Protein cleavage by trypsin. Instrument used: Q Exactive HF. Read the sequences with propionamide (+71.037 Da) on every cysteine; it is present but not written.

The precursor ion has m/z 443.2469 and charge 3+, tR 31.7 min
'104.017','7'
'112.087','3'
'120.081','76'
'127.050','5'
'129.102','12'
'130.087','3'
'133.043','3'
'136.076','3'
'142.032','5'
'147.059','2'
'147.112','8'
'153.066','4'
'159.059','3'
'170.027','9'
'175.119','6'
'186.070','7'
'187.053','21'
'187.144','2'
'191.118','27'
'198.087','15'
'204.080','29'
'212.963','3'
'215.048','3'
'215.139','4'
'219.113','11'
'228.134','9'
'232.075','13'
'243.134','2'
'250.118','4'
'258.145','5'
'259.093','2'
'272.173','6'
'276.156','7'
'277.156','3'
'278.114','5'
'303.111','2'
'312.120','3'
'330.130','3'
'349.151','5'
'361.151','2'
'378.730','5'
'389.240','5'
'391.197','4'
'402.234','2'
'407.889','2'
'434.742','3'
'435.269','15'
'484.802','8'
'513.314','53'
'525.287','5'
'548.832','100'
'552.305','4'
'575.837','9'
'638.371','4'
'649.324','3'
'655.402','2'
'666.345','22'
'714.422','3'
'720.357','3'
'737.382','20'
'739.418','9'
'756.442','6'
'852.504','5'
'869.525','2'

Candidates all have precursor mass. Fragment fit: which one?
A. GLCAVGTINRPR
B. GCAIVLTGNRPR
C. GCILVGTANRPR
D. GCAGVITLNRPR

D

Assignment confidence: confident
Annotation: {"imm. R-NH3": 112.087, "y1": 175.119, "int IT-CO": 187.144, "a2": 204.080, "int IT": 215.139, "int LN": 228.134, "b2": 232.075, "y2": 272.173, "b3": 303.111, "y6^2": 378.730, "y7^2": 435.269, "y8^2": 484.802, "y9^2": 513.314, "y4-NH3": 525.287, "y10^2": 548.832, "y5-NH3": 638.371, "y5": 655.402, "y6-NH3": 739.418, "y6": 756.442, "y7-NH3": 852.504, "y7": 869.525}
Further peaks fit a co-eluting peptide: FANYIEK, 2+, precursor 442.73. Ions: y1 147.112, b2 219.113, y2 276.156, y3 389.240, y4 552.305, y5 666.345, y6 737.382